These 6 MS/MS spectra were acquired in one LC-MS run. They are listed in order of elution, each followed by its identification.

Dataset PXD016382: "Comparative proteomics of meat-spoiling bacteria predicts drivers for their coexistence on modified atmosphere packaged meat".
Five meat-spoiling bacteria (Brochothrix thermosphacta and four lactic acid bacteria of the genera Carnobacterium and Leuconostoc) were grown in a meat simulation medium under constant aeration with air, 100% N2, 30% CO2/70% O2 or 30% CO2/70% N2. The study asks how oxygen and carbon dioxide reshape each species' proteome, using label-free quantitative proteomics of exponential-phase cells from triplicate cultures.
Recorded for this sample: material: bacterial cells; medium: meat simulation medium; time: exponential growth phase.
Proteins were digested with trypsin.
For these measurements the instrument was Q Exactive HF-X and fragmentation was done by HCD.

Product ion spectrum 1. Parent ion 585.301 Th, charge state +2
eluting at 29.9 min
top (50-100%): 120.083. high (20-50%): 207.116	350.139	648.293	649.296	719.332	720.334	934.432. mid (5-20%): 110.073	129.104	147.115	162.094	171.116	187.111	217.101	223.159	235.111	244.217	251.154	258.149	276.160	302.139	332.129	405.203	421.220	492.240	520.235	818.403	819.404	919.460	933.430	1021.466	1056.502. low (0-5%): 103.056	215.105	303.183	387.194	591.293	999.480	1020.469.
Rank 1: IGSGTYVSEEK (prob. 0.90)
Share of listed intensity explained: 12%
Assigned peaks: 147.115 = y1 | 276.160 = y2 | 405.203 = y3 | 492.240 = y4 | 999.480 = y9 | 1056.502 = y10 | 171.116 = b2 | 258.149 = b3 | 129.104 = y1-H2O | 387.194 = y3-H2O | 520.235 = y10-NH3++
Another precursor seems to contribute: FSDVAGADEEK, 2+, precursor 584.27. Ions: 235.111 = b2 | 350.139 = b3 | 648.293 = y6 | 719.332 = y7 | 818.403 = y8 | 933.430 = y9 | 1020.469 = y10

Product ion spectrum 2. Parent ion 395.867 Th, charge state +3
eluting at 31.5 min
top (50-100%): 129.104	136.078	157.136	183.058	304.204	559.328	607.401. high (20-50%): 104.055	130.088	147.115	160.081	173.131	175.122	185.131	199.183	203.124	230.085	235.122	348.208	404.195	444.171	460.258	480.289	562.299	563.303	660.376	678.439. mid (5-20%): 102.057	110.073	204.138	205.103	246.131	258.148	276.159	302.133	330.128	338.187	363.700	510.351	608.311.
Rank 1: TVHMVDVNDR (prob. 0.90)
Share of listed intensity explained: 11%
Assigned peaks: 175.122 = y1 | 404.195 = y3 | 338.187 = b3 | 173.131 = a2 | 104.055 = immonium M | 110.073 = immonium H

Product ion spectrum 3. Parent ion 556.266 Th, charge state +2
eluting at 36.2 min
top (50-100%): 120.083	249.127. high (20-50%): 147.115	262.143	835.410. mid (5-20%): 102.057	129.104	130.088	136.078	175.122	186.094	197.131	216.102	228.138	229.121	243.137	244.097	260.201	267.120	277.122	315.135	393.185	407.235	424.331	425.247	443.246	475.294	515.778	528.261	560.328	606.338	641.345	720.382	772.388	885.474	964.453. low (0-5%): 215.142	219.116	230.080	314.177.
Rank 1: FEDNMSQIK (prob. 0.99)
Share of listed intensity explained: 62%
Assigned peaks: 147.115 = y1 | 260.201 = y2 | 475.294 = y4 | 606.338 = y5 | 720.382 = y6 | 835.410 = y7 | 964.453 = y8 | 277.122 = b2 | 129.104 = y1-H2O | 130.088 = y1-NH3 | 249.127 = a2 | 216.102 = internal SQ | 230.080 = internal DN | 102.057 = immonium E | 120.083 = immonium F
Another precursor seems to contribute: GAVLMITHDR, 2+, precursor 556.81. Ions: 175.122 = y1 | 228.138 = b3 | 528.261 = y4 | 641.345 = y5 | 772.388 = y6 | 885.474 = y7

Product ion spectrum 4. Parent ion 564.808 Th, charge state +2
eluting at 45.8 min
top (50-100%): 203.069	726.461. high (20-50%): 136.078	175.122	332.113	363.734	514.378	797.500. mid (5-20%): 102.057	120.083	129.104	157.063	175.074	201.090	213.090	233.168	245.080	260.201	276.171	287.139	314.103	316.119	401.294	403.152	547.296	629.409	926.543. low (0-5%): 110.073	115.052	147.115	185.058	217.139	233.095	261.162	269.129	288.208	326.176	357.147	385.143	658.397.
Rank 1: SDEAPDILIR (prob. 0.99)
Share of listed intensity explained: 76%
Assigned peaks: 175.122 = y1 | 288.208 = y2 | 401.294 = y3 | 514.378 = y4 | 629.409 = y5 | 726.461 = y6 | 363.734 = y6++ | 797.500 = y7 | 926.543 = y8 | 203.069 = b2 | 332.113 = b3 | 403.152 = b4 | 185.058 = b2-H2O | 314.103 = b3-H2O | 385.143 = b4-H2O | 175.074 = a2 | 201.090 = internal EA | 213.090 = internal PD | 245.080 = internal DE | 316.119 = internal DEA | 326.176 = internal PDI | 102.057 = immonium E

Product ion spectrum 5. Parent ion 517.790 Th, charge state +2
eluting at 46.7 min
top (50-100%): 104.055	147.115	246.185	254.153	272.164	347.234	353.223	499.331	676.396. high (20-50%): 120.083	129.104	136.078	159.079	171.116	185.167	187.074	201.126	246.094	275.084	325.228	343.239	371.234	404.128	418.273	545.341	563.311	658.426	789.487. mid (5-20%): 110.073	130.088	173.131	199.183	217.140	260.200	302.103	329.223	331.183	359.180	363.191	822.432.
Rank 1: GGMIISLSEK (prob. 0.99)
Share of listed intensity explained: 27%
Assigned peaks: 147.115 = y1 | 363.191 = y3 | 563.311 = y5 | 676.396 = y6 | 789.487 = y7 | 246.094 = b3 | 359.180 = b4 | 129.104 = y1-H2O | 130.088 = y1-NH3 | 331.183 = a4 | 104.055 = immonium M

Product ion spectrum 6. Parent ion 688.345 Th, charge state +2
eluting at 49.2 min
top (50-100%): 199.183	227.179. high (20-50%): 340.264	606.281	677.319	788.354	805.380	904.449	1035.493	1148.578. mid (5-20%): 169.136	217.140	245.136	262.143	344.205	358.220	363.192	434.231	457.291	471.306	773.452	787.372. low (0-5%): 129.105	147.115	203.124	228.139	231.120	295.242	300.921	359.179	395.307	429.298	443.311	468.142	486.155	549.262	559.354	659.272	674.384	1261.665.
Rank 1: EGDDSVVDLGELK (prob. 0.90)
Share of listed intensity explained: 4%
Assigned peaks: 147.115 = y1 | 559.354 = y5 | 674.384 = y6 | 773.452 = y7 | 486.155 = b5-H2O